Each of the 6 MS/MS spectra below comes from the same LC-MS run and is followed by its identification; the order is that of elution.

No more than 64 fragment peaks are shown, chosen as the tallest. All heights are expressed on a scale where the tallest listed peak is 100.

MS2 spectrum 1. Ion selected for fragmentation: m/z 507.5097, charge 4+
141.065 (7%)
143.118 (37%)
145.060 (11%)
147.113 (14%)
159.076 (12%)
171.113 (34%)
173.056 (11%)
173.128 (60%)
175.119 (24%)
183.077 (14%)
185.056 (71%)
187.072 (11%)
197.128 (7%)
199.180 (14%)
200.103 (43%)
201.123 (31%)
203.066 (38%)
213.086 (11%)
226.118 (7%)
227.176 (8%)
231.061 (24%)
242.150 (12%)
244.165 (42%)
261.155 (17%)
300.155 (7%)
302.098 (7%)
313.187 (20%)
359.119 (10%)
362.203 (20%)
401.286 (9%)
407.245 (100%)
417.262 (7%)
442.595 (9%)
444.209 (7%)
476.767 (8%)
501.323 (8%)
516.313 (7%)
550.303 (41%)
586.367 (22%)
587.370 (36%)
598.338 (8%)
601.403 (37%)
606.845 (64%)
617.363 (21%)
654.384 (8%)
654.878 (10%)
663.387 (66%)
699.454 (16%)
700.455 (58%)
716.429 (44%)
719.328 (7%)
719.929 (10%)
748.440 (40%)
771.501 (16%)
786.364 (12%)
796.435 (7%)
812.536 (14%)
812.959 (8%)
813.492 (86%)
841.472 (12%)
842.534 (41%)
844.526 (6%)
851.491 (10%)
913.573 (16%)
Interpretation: DDN[Deamidated]GEGIILFRPSHLTNK
Confidence: 98%
Other contenders: n/a
Chemical formula: C88H139N25O30
Matched intensity: 29%
Neutral mass: 2026.010 Da
Order taken from the database: P12-L15
Peak assignments: y1 = 147.113, y2 = 261.155, y3 = 362.203, y7 = 796.435, y8 2+ = 476.767, y9 2+ = 550.303, y10 2+ = 606.845, y11 2+ = 663.387, y11 3+ = 442.595, y12 2+ = 719.929, y13 2+ = 748.440, y14 2+ = 812.959, y15 2+ = 841.472, b2 = 231.061, y10-NH3 2+ = 598.338, y11-H2O 2+ = 654.384, y11-NH3 2+ = 654.878, a2 = 203.066, internal EGI = 300.155, internal N[Deamidated]GE = 302.098, internal N[Deamidated]GEG = 359.119, internal LFR = 417.262

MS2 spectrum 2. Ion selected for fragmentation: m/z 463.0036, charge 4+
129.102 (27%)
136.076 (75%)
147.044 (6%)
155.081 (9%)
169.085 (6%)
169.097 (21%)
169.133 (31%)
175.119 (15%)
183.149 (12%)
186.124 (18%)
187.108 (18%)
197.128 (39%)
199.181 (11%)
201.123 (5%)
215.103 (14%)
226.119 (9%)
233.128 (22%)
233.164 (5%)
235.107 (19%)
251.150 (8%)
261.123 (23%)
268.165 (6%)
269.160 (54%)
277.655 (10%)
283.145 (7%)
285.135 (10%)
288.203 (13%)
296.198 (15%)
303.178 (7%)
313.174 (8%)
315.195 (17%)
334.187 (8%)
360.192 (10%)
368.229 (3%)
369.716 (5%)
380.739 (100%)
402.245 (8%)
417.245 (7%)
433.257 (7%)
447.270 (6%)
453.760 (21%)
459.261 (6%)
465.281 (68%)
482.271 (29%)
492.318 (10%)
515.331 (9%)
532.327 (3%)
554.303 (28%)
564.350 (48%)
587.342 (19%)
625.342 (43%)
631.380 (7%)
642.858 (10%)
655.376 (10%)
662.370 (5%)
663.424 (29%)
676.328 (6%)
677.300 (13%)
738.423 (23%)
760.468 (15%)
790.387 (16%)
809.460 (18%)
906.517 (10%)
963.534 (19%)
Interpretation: VDFGKEPLGPALAHELR
Confidence: 99%
Other contenders: n/a
Chemical formula: C84H133N23O24
Matched intensity: 29%
Neutral mass: 1847.985 Da
Order taken from the database: V1-D2, F3-E6, P7-L8
Peak assignments: y1 = 175.119, y2 = 288.203, y3 = 417.245, y4 = 554.303, y4 2+ = 277.655, y5 = 625.342, y5 2+ = 313.174, y6 = 738.423, y6 2+ = 369.716, y7 = 809.460, y8 = 906.517, y8 2+ = 453.760, y9 = 963.534, y9 2+ = 482.271, y11 2+ = 587.342, b2 = 215.103, b6 = 676.328, y12-H2O 2+ = 642.858, a2 = 187.108, internal GPA = 226.119, internal PLG = 268.165

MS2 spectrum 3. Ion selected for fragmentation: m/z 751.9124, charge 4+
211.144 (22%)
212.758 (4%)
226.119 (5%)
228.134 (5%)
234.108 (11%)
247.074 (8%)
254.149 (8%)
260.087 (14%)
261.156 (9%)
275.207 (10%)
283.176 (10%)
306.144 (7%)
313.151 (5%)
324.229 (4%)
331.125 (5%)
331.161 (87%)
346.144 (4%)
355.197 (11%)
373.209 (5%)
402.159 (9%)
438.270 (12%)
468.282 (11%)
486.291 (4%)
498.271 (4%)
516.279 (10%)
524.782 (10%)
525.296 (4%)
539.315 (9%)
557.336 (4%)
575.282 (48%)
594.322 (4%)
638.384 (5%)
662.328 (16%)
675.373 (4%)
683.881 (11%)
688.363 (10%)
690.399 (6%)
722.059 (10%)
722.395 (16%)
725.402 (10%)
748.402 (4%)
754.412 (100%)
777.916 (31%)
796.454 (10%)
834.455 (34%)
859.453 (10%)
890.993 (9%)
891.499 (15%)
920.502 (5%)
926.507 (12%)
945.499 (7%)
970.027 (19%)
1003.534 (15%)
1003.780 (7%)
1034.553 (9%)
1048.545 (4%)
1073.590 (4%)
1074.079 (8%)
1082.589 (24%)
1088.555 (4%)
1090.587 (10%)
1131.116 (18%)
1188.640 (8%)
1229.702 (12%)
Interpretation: FGTPIINPPQSAILGMHGIFDRPVAIGGK isolated at M+1
Confidence: 90%
Other contenders: n/a
Chemical formula: C138H219N37O36S
Matched intensity: 52%
Neutral mass: 3003.620 Da (M+1 peak)
Order taken from the database: F1-T3, P4-I5, I6-N7, P9-Q10, G15-M16, G18-I26, G27-K29
Peak assignments: y3 = 261.156, y12 = 1229.702, y13 2+ = 683.881, y15 2+ = 777.916, y16 2+ = 834.455, y17 2+ = 890.993, y18 2+ = 926.507, y19 2+ = 970.027, y21 2+ = 1082.589, y21 3+ = 722.059, y22 2+ = 1131.116, y22 3+ = 754.412, b3 = 306.144, b5 = 516.279, y13-NH3 2+ = 675.373, y21-H2O 2+ = 1073.590, y21-NH3 2+ = 1074.079, b5-H2O = 498.271, b7-H2O = 725.402, b10-NH3 = 1048.545, internal PI = 211.144, internal PQ = 226.119, internal IN = 228.134, internal PQS = 313.151, internal PII = 324.229, internal PIIN = 438.270, internal PPQSAI = 594.322, y21 3+ isotope = 722.395, y17 2+ isotope = 891.499

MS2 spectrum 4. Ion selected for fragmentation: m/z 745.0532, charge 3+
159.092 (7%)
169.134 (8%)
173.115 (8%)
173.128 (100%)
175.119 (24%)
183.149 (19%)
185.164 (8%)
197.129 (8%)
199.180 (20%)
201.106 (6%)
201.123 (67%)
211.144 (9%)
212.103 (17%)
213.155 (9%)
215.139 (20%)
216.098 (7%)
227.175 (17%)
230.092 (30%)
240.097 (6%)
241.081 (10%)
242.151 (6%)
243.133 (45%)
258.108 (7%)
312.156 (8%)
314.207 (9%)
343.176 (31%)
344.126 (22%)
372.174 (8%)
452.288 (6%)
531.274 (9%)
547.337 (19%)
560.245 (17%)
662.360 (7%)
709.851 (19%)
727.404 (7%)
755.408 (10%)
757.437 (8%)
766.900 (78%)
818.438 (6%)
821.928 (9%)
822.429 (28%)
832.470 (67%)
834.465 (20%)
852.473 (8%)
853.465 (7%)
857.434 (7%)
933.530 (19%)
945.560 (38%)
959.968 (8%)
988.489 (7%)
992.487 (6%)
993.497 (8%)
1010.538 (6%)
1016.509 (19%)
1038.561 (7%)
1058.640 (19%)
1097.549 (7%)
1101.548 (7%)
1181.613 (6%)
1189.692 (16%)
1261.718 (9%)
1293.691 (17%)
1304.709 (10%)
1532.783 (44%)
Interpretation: SILEEQPMDMLLGLDMLKR isolated at M+1
Confidence: 90%
Other contenders: n/a
Chemical formula: C96H166N24O30S3
Matched intensity: 65%
Neutral mass: 2232.138 Da (M+1 peak)
Order taken from the database: S1-I2, E4-Q6, P7-M8, G13-L14, M16-K18
Peak assignments: y1 = 175.119, y4 = 547.337, y5 = 662.360, y7 = 832.470, y8 = 945.560, y9 = 1058.640, y10 = 1189.692, y11 = 1304.709, y13 = 1532.783, y13 2+ = 766.900, y16 2+ = 959.968, y17 2+ = 1016.509, b2 = 201.123, b3 = 314.207, y6-H2O = 757.437, y12-NH3 2+ = 709.851, y14-H2O 2+ = 821.928, y14-NH3 2+ = 822.429, a2 = 173.128, internal IL-CO = 199.180, internal LE-CO = 215.139, internal IL = 227.175, internal EQ-H2O = 240.097, internal LE = 243.133, internal EQ = 258.108, internal PMD = 344.126, internal LEE = 372.174

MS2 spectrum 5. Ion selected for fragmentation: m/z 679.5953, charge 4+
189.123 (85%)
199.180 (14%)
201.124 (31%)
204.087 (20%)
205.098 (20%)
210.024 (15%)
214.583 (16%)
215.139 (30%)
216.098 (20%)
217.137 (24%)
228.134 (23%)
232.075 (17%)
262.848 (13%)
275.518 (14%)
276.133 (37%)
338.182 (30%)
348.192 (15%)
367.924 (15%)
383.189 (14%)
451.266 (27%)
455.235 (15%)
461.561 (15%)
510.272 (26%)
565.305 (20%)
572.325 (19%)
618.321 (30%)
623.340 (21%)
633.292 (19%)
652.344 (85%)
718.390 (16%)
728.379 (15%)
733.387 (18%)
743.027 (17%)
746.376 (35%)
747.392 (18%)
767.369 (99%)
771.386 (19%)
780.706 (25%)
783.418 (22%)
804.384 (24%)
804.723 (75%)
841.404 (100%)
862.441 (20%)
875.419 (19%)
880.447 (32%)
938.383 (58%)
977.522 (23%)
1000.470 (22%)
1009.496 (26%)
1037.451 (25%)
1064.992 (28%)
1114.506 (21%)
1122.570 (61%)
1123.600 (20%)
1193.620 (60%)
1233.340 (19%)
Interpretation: FMDGKQAC[Carbamidomethyl]VLMIKALELDSNLYR
Confidence: 99%
Other contenders: n/a
Chemical formula: C119H195N31O35S3
Matched intensity: 34%
Neutral mass: 2714.352 Da
Order taken from the database: F1-C8, M11-K13, Y22-R23
Peak assignments: y2 = 338.182, y3 = 451.266, y4 = 565.305, y5 = 652.344, y6 = 767.369, y7 = 880.447, y8 = 1009.496, y9 = 1122.570, y10 = 1193.620, y13 2+ = 783.418, b8 = 938.383, b9 = 1037.451, y7-H2O = 862.441

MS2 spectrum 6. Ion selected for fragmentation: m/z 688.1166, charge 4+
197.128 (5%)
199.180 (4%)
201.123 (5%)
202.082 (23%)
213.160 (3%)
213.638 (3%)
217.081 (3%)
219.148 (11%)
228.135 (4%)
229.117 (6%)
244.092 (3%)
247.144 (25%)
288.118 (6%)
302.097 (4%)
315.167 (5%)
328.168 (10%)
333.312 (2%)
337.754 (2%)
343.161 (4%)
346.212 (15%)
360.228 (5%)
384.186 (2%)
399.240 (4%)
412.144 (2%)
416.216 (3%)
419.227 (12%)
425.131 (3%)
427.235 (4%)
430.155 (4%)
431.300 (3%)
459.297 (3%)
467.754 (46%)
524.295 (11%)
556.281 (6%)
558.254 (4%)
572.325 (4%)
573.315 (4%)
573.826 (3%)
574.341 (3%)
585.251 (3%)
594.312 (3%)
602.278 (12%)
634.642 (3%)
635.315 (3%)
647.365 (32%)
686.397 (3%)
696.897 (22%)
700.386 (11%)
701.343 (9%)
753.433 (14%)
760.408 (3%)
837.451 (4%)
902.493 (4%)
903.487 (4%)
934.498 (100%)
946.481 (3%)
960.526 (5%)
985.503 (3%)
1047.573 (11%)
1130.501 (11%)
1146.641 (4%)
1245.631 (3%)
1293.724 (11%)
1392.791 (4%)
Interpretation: SNLSEAVQDADLLVFVIPHQFIHR isolated at M+1
Confidence: 90%
Other contenders: n/a
Chemical formula: C125H194N34O36
Matched intensity: 83%
Neutral mass: 2748.437 Da (M+1 peak)
Order taken from the database: S1-N2, S4-A6, D9-D11, F21-R24
Peak assignments: y4 = 572.325, y5 = 700.386, y6 = 837.451, y6 2+ = 419.227, y7 = 934.498, y7 2+ = 467.754, y8 = 1047.573, y8 2+ = 524.295, y9 = 1146.641, y9 2+ = 573.826, y10 = 1293.724, y10 2+ = 647.365, y11 = 1392.791, y11 2+ = 696.897, y12 2+ = 753.433, y16 2+ = 960.526, b2 = 202.082, b3 = 315.167, b6 = 602.278, b7 = 701.343, b11 = 1130.501, b4-H2O = 384.186, b6-NH3 = 585.251, internal LS = 201.123, internal LV = 213.160, internal SE = 217.081, internal VF-CO = 219.148, internal NL = 228.135, internal DL = 229.117, internal QD = 244.092, internal VF = 247.144, internal SEA = 288.118, internal DAD = 302.097, internal VQD = 343.161, internal VFV = 346.212, internal LVF = 360.228, internal QDAD = 430.155, internal LVFV = 459.297

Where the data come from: The sample is from Homo sapiens. Conditions of this sample: material: lung tissue; clinical group: lung adenocarcinoma tumor; method: nanoLC-MS/MS, Q Exactive Plus, data-dependent, label-free. Frag. method: HCD.